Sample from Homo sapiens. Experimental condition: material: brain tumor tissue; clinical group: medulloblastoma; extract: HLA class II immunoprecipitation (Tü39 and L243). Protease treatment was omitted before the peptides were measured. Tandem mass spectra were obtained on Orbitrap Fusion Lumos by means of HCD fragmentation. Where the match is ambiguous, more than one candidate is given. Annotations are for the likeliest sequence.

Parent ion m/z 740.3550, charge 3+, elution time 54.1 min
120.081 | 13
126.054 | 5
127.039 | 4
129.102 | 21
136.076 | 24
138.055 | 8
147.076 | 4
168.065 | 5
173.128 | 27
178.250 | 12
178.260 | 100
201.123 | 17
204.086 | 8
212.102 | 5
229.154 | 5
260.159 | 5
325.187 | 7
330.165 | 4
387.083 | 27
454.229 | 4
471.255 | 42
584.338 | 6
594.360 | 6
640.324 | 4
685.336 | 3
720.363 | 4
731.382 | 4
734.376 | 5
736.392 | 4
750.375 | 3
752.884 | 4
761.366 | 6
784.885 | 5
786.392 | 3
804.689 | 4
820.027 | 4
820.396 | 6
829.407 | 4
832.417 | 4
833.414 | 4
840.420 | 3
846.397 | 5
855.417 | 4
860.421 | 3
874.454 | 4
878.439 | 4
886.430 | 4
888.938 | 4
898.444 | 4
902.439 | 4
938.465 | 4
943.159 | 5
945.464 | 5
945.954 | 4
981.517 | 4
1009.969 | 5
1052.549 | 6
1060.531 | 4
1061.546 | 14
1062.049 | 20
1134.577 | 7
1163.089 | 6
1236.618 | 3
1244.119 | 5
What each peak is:
| m/z | ion |
|---|---|
| 120.08 | Imm-F |
| 136.08 | Imm-Y |
| 147.08 | y1 |
| 173.13 | a2 |
| 201.12 | b2 |
| 260.16 | y2 |
| 330.17 | b3 |
| 752.88 | y13-CH4SO(2+) |
| 761.37 | y6 |
| 784.89 | y13(2+) |
| 820.40 | y14(2+) |
| 1009.97 | y17(2+) |
Top hit: SLESYAFNM[Oxidation]KATVEDEKLQ
Posterior probability: 90%
PTMs: oxidation on M9
Elemental formula: C96H151N23O35S
Monoisotopic mass: 2218.0464 Da
Precursor mass error: -1.4 ppm
Share of listed intensity explained: 21%
Cleavages seen: 7 of 18
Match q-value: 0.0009
Source protein: Heat shock cognate 71 kDa protein (HSPA8, P11142)
Observed mass: 2218.043 Da
Order not shown by the fragments: S1-L2, S4-Y5, F7-V13, E14-K17